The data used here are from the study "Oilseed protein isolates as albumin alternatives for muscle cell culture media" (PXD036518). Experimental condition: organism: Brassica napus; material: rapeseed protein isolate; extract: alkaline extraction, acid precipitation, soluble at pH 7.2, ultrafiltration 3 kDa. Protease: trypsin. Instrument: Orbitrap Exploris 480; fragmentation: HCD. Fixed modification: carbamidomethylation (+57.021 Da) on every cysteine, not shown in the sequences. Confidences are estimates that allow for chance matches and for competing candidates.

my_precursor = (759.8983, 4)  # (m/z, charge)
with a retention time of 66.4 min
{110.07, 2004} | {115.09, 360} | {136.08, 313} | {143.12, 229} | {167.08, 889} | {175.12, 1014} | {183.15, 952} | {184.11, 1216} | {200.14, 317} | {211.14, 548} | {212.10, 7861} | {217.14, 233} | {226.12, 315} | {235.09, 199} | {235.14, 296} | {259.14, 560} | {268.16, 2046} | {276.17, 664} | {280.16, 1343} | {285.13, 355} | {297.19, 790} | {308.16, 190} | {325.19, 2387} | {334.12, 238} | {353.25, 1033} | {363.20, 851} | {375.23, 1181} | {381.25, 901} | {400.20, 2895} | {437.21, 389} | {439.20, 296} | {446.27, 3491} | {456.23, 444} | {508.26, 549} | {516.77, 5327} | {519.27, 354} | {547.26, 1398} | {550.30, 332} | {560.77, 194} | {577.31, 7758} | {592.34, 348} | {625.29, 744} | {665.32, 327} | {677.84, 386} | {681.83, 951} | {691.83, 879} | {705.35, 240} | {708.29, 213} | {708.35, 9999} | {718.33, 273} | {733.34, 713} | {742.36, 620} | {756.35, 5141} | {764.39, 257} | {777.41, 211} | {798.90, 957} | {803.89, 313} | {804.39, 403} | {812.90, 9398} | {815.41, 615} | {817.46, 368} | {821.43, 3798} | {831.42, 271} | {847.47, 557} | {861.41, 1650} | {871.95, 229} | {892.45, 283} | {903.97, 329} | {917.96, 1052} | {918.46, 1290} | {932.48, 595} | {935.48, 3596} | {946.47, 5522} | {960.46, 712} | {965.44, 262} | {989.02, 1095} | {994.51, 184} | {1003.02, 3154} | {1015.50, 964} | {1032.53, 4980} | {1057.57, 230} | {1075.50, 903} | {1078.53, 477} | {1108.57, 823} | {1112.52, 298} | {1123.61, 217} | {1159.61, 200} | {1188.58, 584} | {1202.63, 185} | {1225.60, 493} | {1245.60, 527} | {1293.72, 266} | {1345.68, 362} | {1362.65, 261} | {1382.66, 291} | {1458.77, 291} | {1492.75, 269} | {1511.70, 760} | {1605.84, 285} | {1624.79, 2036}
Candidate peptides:
#1 VYHFWQVDLGHELPIGLPNIMMAVTR, 0.99
Molecular formula: C141H214N36O35S2
Calculated monoisotopic mass: 3035.5514 Da
Precursor error: +4.2 ppm
Explained intensity: 83%
Cleavages seen: 21 of 25
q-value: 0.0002
Measured neutral mass: 3035.564 Da
Residues whose order the peaks leave open: V1-H3, Q6-V7, P14-I15
Peaks accounted for: 110.07 [imm(H)]; 136.08 [imm(Y)]; 175.12 [y1]; 183.15 [LP-CO internal]; 184.11 [PN-CO internal]; 211.14 [LP internal]; 212.10 [PN internal]; 235.14 [a2]; 259.14 [y2-NH3]; 268.16 [PIG internal]; 276.17 [y2]; 285.13 [HF internal]; 325.19 [LPN internal]; 334.12 [MMA internal]; 375.23 [y3]; 381.25 [LPIG internal]; 400.20 [b3]; 437.21 [LGHE internal]; 446.27 [y4]; 456.23 [PNIM internal]; 508.26 [y9-NH3 2+]; 516.77 [y9 2+]; 519.27 [a4]; 547.26 [b4]; 577.31 [y5]; 592.34 [PIGLPN internal]; 691.83 [b11 2+]; 705.35 [a5]; 708.35 [y6]; 733.34 [b5]; 756.35 [b12 2+]; 803.89 [b13-H2O 2+]; 804.39 [b13-H2O 2+ 13C]; 812.90 [b13 2+]; 821.43 [y7]; 917.96 [b15 2+]; 918.46 [b15 2+ 13C]; 932.48 [a7]; 935.48 [y8]; 946.47 [b16 2+]; 960.46 [b7]; 994.51 [b17-NH3 2+]; 1003.02 [b17 2+]; 1015.50 [y9-NH3]; 1032.53 [y9]; 1075.50 [b8]; 1108.57 [b19 2+]; 1188.58 [b9]; 1202.63 [y11]; 1245.60 [b10]; 1382.66 [b11]; 1511.70 [b12]; 1624.79 [b13]